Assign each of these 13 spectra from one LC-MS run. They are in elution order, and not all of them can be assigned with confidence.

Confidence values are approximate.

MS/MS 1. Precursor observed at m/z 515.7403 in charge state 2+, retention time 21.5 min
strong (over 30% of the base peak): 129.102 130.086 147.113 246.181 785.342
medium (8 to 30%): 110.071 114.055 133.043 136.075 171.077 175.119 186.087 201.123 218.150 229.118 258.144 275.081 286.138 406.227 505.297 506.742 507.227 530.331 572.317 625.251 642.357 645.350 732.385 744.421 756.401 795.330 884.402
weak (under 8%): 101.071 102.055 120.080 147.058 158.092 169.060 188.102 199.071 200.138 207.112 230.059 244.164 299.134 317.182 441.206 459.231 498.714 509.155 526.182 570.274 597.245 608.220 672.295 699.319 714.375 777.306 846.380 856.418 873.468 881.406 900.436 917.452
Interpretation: C[+57.0215]NNHVSTAK, near certain, 99%
Elemental formula: C40H67N15O15S; Monoisotopic mass: 1029.4662 Da; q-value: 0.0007
Annotation:
110.07  H immonium
129.10  y1-H2O
130.09  y1-NH3
133.04  a1
147.11  y1
200.14  y2-H2O
201.12  y2-NH3
218.15  y2
275.08  b2
406.23  y4
505.30  y5
507.23  precursor-NH3(2+)
509.16  b4-NH3
526.18  b4
608.22  b5-NH3
625.25  b5
642.36  y6
756.40  y7

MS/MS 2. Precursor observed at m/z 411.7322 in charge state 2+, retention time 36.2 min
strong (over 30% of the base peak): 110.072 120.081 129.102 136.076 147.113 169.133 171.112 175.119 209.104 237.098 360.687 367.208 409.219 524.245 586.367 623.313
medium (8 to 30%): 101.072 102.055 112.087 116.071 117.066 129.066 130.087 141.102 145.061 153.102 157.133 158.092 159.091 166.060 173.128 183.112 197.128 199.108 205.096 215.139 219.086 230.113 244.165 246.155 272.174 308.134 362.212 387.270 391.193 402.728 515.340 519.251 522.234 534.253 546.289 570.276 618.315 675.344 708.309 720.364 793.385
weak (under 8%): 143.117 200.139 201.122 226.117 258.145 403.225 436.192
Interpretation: [+27.9949]-AHAQLVR, likely, 75%
Annotation:
101.07  Q immonium
110.07  H immonium
112.09  R-NH3 immonium
158.09  y1-NH3
175.12  y1
209.10  a2
219.09  b2-H2O
237.10  b2
308.13  b3
362.21  y6(2+)
387.27  y3
402.73  precursor-H2O(2+)
403.23  precursor-NH3(2+)
436.19  b4
586.37  y5

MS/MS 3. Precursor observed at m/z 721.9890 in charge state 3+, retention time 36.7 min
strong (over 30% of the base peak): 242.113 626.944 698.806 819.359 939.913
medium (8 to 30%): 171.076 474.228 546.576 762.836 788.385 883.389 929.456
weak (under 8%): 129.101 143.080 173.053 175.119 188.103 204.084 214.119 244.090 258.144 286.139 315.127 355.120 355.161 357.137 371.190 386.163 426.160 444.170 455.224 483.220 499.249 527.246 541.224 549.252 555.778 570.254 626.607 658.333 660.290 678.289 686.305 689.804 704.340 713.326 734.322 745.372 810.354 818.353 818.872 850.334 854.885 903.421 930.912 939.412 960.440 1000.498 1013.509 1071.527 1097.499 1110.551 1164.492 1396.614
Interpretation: DGLP[+15.9949]GAP[+15.9949]GAP[+15.9949]GEHGDKGEP[+15.9949]GER, likely, 75%
Annotation:
143.08  int(P[+15.9949]G-CO)
171.08  int(P[+15.9949]G)
173.05  b2
175.12  y1
242.11  int(P[+15.9949]GA)
258.14  a3
286.14  b3
355.16  int(P[+15.9949]GAP[+15.9949])
357.14  int(GEP[+15.9949]G)
474.23  y4
483.22  int(P[+15.9949]GAP[+15.9949]GA)
499.25  a6
527.25  b6
541.22  int(P[+15.9949]GAP[+15.9949]GE)
549.25  y10(2+)
626.94  y19(3+)
660.29  y6
689.80  y13-H2O(2+)
698.81  y13(2+)
734.32  y14(2+)
762.84  y15(2+)
788.39  y7
810.35  y16-H2O(2+)
819.36  y16(2+)
854.89  y17(2+)
883.39  y18(2+)
903.42  y8
930.91  b20(2+)
939.91  y19(2+)
960.44  y9
1097.50  y10
1396.61  y13

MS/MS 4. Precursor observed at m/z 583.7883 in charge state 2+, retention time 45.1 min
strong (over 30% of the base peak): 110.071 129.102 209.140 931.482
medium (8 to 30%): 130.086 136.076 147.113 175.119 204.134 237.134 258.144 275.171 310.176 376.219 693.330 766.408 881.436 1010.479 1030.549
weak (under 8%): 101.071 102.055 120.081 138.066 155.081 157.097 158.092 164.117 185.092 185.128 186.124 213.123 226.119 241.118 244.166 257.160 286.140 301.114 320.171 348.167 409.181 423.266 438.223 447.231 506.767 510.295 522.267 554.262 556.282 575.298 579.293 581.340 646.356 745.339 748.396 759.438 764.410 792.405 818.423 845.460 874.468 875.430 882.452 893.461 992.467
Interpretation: [+57.0215]-VEDGQASLYK, very likely, 90%
Elemental formula: C50H79N13O19; Monoisotopic mass: 1165.5615 Da; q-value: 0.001
Annotation:
101.07  Q immonium
102.06  E immonium
129.10  a1
130.09  y1-NH3
136.08  Y immonium
147.11  y1
157.10  b1
258.14  a2
286.14  b2
301.11  int(DGQ)
310.18  y2
510.30  y4
748.40  y7-H2O
766.41  y7
881.44  y8
992.47  y9-H2O
1010.48  y9

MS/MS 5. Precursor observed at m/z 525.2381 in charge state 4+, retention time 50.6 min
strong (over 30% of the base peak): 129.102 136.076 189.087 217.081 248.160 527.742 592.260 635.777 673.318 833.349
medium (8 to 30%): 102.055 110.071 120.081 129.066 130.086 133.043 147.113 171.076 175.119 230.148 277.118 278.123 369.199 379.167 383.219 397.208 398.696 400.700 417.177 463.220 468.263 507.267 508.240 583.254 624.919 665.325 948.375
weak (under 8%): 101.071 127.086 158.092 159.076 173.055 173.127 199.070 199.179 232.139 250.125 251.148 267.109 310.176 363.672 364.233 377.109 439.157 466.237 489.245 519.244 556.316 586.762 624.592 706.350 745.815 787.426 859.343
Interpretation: IIHEDGYSEEEC[+57.0215]R[+14.0157]QYR, likely, 80%; else IIHEDGYSEEE[+14.0157]C[+57.0215]RQYR, long shot, 10%
The site of the modification is ambiguous.
Annotation for the leading candidate:
101.07  Q immonium
102.06  E immonium
110.07  H immonium
133.04  C(cam) immonium
136.08  Y immonium
158.09  y1-NH3
175.12  y1
199.18  a2
364.23  b3
398.70  y5(2+)
439.16  int(HEDG)
463.22  y6(2+)
466.24  y3
527.74  y7(2+)
583.25  y8-H2O(2+)
592.26  y8(2+)
624.59  y14(3+)
635.78  y9(2+)
665.33  b6
745.82  y11(2+)
859.34  y13-NH3(2+)

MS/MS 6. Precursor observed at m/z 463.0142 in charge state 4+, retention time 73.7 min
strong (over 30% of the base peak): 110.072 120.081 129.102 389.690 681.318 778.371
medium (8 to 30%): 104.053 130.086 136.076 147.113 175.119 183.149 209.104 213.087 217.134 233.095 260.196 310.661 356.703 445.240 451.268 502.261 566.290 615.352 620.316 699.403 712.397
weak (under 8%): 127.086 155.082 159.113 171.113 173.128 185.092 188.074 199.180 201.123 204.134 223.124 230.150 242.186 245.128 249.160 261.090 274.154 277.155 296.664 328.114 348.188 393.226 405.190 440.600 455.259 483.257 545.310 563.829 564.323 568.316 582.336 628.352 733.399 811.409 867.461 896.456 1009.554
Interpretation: SKN[-17.0265]GIHLYLKPLGPGSGK, likely, 70%
Annotation:
110.07  H immonium
129.10  y1-H2O
130.09  y1-NH3
136.08  Y immonium
147.11  y1
204.13  y2
223.12  y5(2+)
310.66  b6(2+)
348.19  y4
356.70  y8(2+)
405.19  int(N[-17.0265]GIH)
445.24  y5
455.26  a5
483.26  b5
502.26  y6
545.31  y16(3+)
568.32  b17(3+)
615.35  y7
620.32  b6
712.40  y8
733.40  b7
896.46  b8
1009.55  b9

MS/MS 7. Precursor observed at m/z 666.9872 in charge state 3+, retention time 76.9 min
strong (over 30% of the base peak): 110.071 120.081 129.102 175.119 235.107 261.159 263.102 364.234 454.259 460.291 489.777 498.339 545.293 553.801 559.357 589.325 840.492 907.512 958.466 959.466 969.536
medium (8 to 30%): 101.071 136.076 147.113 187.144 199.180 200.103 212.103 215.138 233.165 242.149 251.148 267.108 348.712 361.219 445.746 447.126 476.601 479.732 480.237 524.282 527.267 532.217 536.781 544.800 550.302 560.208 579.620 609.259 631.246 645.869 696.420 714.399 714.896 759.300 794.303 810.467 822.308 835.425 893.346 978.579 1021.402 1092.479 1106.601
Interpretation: DFASC[+47.9847]HLAQAPNHVVVSR, very likely, 85%
Elemental formula: C84H131N27O28S; Monoisotopic mass: 1997.9378 Da; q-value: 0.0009
Annotation:
101.07  Q immonium
110.07  H immonium
120.08  F immonium
175.12  y1
200.10  int(AQ)
212.10  int(PN)
235.11  a2
251.15  int(HL)
263.10  b2
348.71  y6(2+)
361.22  y3
445.75  y8-NH3(2+)
447.13  int(ASC[+47.9847]H)
454.26  y8(2+)
460.29  y4
489.78  y9(2+)
544.80  y10-H2O(2+)
545.29  y10-NH3(2+)
553.80  y10(2+)
559.36  y5
579.62  y16(3+)
589.33  y11(2+)
645.87  y12(2+)
696.42  y6
714.40  y13(2+)
714.90  y13(2+) M+1
810.47  y7
822.31  b7
893.35  b8
907.51  y8
1021.40  b9
1106.60  y10

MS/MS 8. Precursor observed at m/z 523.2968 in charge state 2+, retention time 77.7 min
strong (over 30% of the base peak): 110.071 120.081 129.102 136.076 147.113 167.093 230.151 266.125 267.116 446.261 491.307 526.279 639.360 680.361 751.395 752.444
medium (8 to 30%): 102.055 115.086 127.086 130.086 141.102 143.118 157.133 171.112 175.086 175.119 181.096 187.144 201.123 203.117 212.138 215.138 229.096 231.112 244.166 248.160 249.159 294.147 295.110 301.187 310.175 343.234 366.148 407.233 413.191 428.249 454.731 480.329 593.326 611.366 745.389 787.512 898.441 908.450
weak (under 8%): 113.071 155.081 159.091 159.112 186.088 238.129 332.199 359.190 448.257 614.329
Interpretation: H[+57.0215]AFLILM[+15.9949]K, toss-up, 55%; else [+57.0215]-HAFLILM[+15.9949]K, long shot, 20%
The site of the modification is ambiguous.
Annotation for the leading candidate:
110.07  H immonium
120.08  F immonium
129.10  y1-H2O
130.09  y1-NH3
147.11  y1
167.09  a1
230.15  y2-CH4SO
238.13  a2
266.13  b2
294.15  y2
332.20  int(AFL)
343.23  y3-CH4SO
407.23  y3
413.19  b3
526.28  b4
611.37  a5
639.36  b5
752.44  b6

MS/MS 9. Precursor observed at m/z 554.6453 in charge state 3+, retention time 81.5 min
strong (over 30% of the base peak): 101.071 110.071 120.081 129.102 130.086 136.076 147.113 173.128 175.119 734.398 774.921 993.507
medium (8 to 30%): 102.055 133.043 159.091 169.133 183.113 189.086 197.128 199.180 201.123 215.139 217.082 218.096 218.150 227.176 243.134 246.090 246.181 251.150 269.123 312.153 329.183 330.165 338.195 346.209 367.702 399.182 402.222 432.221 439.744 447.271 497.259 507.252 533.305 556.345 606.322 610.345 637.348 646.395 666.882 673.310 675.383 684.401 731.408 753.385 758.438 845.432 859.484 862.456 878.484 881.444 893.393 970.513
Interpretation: ISEILLDH[+57.0215]GAPIQAK, likely, 75%
Annotation:
101.07  Q immonium
102.06  E immonium
110.07  H immonium
129.10  y1-H2O
130.09  y1-NH3
147.11  y1
173.13  a2
183.11  b2-H2O
201.12  b2
218.15  y2
312.15  b3-H2O
329.18  y3-NH3
330.17  b3
346.21  y3
439.74  y8(2+)
497.26  y9(2+)
556.35  y5
610.35  y11(2+)
666.88  y12(2+)
684.40  y7
731.41  y13(2+)
774.92  y14(2+)
878.48  y8
993.51  y9

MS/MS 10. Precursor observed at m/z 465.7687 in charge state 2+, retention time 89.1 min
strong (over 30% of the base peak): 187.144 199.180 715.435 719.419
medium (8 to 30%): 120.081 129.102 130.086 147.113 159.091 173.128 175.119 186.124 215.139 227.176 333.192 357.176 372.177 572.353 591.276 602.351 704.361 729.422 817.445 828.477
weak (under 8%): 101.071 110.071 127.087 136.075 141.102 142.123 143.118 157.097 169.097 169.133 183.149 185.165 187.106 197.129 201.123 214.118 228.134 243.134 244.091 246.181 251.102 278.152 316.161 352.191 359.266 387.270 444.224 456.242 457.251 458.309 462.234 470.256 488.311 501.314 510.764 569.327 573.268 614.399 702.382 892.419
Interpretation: ILIEEWK, very likely, 90%
Elemental formula: C45H71N9O12; Monoisotopic mass: 929.5222 Da
Annotation:
129.10  y1-H2O
130.09  y1-NH3
147.11  y1
159.09  W immonium
199.18  a2
227.18  b2
333.19  y2
372.18  int(IEE)
444.22  y3-H2O
457.25  precursor-NH3(2+)
462.23  y3
573.27  y4-H2O
591.28  y4
704.36  y5
817.45  y6

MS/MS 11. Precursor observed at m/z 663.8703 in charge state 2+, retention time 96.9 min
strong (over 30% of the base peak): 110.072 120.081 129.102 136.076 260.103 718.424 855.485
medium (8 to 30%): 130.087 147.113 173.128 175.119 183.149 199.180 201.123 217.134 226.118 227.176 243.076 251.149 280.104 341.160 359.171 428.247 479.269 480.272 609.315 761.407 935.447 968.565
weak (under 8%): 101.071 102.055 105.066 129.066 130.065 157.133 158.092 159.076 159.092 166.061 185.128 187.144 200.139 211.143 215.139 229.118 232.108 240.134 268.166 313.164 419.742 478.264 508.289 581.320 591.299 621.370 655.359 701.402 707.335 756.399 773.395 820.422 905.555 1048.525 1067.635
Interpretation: GW[+15.9949]VIHPLGLYR, likely, 75%
Annotation:
110.07  H immonium
136.08  Y immonium
158.09  y1-NH3
159.09  W immonium
175.12  y1
183.15  int(PL-CO)
211.14  int(PL)
232.11  a2
251.15  int(IH)
260.10  b2
268.17  int(PLG)
341.16  b3-H2O
359.17  b3
428.25  y7(2+)
508.29  y4
581.32  a5
591.30  b5-H2O
609.32  b5
621.37  y5
655.36  precursor-NH3(2+)
701.40  y6-NH3
718.42  y6
855.49  y7
968.57  y8
1067.64  y9

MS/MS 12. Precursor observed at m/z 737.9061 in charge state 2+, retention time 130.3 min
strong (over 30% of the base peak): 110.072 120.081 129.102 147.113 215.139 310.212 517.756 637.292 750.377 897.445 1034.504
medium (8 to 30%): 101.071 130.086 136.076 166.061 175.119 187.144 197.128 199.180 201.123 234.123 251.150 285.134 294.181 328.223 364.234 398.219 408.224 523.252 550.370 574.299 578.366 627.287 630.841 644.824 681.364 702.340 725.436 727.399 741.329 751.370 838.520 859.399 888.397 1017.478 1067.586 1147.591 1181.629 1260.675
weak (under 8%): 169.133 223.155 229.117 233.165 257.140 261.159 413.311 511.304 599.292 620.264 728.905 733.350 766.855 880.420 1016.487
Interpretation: LTIIHFINDNFK, near certain, 99%
Elemental formula: C70H107N17O18; Monoisotopic mass: 1473.7980 Da; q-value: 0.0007
Annotation:
110.07  H immonium
120.08  F immonium
129.10  y1-H2O
130.09  y1-NH3
147.11  y1
187.14  a2
197.13  b2-H2O
215.14  b2
223.16  int(IH-CO)
233.17  int(FI-CO)
251.15  int(IH)
257.14  int(HF-CO)
261.16  int(FI)
285.13  int(HF)
294.18  y2
310.21  b3-H2O
328.22  b3
364.23  int(IIH)
398.22  int(IHF)
408.22  y3
511.30  int(IIHF)
517.76  y8(2+)
523.25  y4
550.37  a5
574.30  y9(2+)
578.37  b5
620.26  y5-NH3
630.84  y10(2+)
637.29  y5
681.36  y11(2+)
725.44  b6
728.91  precursor-H2O(2+)
733.35  y6-NH3
750.38  y6
838.52  b7
880.42  y7-NH3
897.45  y7
1016.49  y8-H2O
1017.48  y8-NH3
1034.50  y8
1067.59  b9
1147.59  y9
1181.63  b10
1260.68  y10

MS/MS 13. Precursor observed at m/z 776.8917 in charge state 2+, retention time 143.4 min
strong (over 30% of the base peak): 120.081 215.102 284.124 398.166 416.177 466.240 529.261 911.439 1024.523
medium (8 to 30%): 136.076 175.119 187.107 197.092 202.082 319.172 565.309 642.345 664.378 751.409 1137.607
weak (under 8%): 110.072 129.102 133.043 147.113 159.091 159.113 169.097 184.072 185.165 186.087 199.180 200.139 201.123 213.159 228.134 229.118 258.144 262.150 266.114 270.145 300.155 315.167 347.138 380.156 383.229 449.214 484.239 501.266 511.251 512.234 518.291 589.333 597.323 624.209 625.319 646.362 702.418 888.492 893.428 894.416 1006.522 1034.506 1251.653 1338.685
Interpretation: [+27.9949]-SVSNIIC[+57.0215]SVVFGSR, very likely, 90%
Elemental formula: C66H109N19O22S; Monoisotopic mass: 1551.7715 Da; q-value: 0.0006
Annotation:
120.08  F immonium
133.04  C(cam) immonium
175.12  y1
184.07  int(SN-H2O)
187.11  a2
197.09  b2-H2O
200.14  int(NI-CO)
202.08  int(SN)
215.10  b2
228.13  int(NI)
262.15  y2
284.12  b3-H2O
315.17  int(SNI)
319.17  y3
347.14  int(C[+57.0215]SV)
398.17  b4-H2O
416.18  b4
449.21  y4-NH3
466.24  y4
501.27  a5
511.25  b5-H2O
512.23  b5-NH3
529.26  b5
565.31  y5
625.32  b6-NH3
642.35  b6
646.36  y6-H2O
664.38  y6
751.41  y7
893.43  y8-H2O
894.42  y8-NH3
911.44  y8
1006.52  y9-H2O
1024.52  y9
1137.61  y10
1251.65  y11
1338.69  y12

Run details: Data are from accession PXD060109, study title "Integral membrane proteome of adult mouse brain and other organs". The sample was taken from Mus musculus. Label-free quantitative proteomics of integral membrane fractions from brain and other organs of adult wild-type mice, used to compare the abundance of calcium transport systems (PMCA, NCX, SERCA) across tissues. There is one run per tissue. Sample conditions: genotype: wild type; material: lung; extract: integral membrane fraction (carbonate-extracted); time: adult. The proteins were cleaved with trypsin.